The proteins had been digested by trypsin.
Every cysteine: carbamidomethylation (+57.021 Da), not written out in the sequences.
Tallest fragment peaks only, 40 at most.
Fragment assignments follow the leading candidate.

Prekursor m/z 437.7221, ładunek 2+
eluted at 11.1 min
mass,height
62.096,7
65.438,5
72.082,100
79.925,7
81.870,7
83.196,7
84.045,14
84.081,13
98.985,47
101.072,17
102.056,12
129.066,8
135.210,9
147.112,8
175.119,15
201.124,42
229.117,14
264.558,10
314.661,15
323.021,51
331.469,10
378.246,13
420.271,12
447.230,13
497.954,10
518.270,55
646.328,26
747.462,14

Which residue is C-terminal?
Arginine, written R.

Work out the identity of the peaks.
72.08 -> immonium V, 518.27 -> y5, 201.12 -> a2, 646.33 -> y6, 101.07 -> immonium Q, 314.66 -> y6-H2O²⁺, 175.12 -> y1, 229.12 -> b2, 84.05 -> immonium E-H2O, 447.23 -> y4, 102.06 -> immonium E

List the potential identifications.
VEQANSAR (95%)

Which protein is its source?
Unconventional myosin-VI (Myo6, A0A8I6ACM8), residues 413 to 420; the same sequence is also encoded elsewhere (other genes: 1).